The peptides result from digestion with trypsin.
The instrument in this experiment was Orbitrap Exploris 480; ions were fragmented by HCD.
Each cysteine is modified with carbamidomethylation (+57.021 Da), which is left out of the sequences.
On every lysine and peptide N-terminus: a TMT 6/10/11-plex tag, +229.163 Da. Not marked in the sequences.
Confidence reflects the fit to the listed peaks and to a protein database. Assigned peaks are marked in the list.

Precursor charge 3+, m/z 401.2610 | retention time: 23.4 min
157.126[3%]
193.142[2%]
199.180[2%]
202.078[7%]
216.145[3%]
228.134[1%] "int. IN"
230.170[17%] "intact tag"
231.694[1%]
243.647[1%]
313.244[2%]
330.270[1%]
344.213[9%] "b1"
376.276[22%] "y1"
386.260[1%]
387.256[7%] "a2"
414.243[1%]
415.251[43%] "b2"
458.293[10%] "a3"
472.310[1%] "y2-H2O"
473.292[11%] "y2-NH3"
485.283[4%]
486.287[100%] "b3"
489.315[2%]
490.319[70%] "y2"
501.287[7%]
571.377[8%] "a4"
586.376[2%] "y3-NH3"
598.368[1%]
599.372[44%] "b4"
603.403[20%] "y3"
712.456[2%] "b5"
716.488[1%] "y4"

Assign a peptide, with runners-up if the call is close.
NAAIINK (prob. 99%)

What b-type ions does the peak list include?
b1, b2, b3, b4 and b5.

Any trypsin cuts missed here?
No.

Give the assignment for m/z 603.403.
The peak at m/z 603.403 is y3: the last 3 residues (INK), charge 1+.

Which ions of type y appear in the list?
y1, y2, y3 and y4.